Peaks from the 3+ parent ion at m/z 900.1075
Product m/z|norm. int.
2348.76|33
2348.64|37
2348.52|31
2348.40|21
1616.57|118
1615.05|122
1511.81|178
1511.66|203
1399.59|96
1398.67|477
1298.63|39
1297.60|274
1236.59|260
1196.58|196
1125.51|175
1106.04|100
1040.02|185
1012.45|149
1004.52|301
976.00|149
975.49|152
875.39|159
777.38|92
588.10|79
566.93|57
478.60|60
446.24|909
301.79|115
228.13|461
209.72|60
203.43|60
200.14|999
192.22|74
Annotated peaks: y4 at 446.24 | y8 at 875.39 | y9 at 1012.45 | y10 at 1125.51 | y11 at 1196.58 | y12 at 1297.60 | y13 at 1398.67 | y18^2 at 975.49 | b2 at 228.13 | a2 at 200.14
ID: NLMDFAGPLEVLTTALHEANDPSSR (probable, 90%)
Modified residues: none
Formula: C116H184N32O40S
Theoretical neutral mass: 2697.3068 Da
Error: -2.3 ppm
Bond coverage: 9 of 24
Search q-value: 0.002
Species: Sordaria macrospora
Peptide ends: one end was not made by the enzyme

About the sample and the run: The sample was taken from Sordaria macrospora. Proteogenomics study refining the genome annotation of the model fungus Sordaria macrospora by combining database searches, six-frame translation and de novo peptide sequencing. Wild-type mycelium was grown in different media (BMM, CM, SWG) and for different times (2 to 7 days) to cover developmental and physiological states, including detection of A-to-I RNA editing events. The sample: strain: R19027 (wild type); genotype: wild type; genome: PRJNA391581; material: mycelium; time: 7 days; medium: BMM liquid medium; method: trypsin digestion, pH 8. The enzyme used for digestion was trypsin.